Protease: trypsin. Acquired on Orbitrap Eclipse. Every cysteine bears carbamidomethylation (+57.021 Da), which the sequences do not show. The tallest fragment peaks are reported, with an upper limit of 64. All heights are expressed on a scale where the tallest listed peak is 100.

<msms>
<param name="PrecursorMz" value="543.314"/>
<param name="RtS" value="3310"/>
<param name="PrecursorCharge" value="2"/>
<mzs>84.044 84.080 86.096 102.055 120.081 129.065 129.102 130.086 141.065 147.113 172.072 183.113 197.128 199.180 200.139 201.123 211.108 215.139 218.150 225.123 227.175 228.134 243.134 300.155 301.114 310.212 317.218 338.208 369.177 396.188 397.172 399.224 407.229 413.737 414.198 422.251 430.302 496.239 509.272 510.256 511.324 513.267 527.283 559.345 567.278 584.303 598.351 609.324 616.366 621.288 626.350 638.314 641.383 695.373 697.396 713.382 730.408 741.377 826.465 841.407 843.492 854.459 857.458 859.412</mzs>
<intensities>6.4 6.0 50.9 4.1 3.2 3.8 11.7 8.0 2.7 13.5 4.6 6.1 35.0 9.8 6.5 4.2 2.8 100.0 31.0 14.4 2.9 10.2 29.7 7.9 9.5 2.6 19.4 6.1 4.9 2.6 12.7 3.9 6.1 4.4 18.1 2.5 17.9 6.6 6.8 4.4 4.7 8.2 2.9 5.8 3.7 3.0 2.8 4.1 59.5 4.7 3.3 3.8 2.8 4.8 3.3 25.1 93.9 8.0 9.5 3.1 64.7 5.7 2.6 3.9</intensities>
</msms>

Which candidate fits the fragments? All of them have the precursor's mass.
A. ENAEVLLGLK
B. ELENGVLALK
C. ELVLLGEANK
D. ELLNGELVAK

D
Matched b and y ions per candidate: 3 for A, 4 for B, 4 for C and 11 for D.

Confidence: 0.99
Peak annotations:
imm E-H2O: 84.044
imm K-NH3: 84.080
imm L/I: 86.096
a1+: 102.055
y1-H2O+: 129.102
y1-NH3+: 130.086
y1+: 147.113
int(NG): 172.072
int(LL-CO): 199.180
y2-H2O+: 200.139
y2-NH3+: 201.123
a2+: 215.139
y2+: 218.150
b2-H2O+: 225.123
int(LL): 227.175
int(LN): 228.134
b2+: 243.134
int(GEL): 300.155
int(NGE): 301.114
y3+: 317.218
b3-H2O+: 338.208
int(GELV): 399.224
y8-NH3++: 413.737
int(LNGE): 414.198
y8++: 422.251
y4+: 430.302
b5-H2O+: 509.272
b5-NH3+: 510.256
b5+: 527.283
y5+: 559.345
y6-H2O+: 598.351
y6+: 616.366
b6-H2O+: 638.314
y7-NH3+: 713.382
y7+: 730.408
y8-NH3+: 826.465
y8+: 843.492